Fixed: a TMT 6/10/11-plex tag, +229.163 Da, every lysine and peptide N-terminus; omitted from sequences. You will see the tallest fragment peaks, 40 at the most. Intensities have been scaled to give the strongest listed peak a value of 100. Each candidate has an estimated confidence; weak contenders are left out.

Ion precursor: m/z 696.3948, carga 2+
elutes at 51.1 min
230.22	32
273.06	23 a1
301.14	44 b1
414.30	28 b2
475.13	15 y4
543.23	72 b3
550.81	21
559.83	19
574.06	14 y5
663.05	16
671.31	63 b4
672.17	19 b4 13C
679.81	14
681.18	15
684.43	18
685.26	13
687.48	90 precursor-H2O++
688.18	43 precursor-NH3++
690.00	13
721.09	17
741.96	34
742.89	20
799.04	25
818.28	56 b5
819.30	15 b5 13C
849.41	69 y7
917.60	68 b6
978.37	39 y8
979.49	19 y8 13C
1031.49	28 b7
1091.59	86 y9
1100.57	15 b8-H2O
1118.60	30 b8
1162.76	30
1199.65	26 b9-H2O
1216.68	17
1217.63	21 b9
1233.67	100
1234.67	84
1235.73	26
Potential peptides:
1) ALEQFVNSVR - 99%
Mods: only the fixed ones; Backbone bonds with an ion: 9 of 9; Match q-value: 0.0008; Organism: Homo sapiens; Measured neutral mass: 1390.775 Da; Specificity: one end was not made by the enzyme

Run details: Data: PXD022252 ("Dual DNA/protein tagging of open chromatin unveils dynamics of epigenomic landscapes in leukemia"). The material is from Homo sapiens. Conditions of this sample: material: nuclear lysate; extract: streptavidin enrichment of biotin-tagged chromatin proteins. Digestion enzyme: trypsin. Spectra were recorded on LTQ Orbitrap using CID fragmentation. MS2 resolution: low (0.5 m/z tolerance).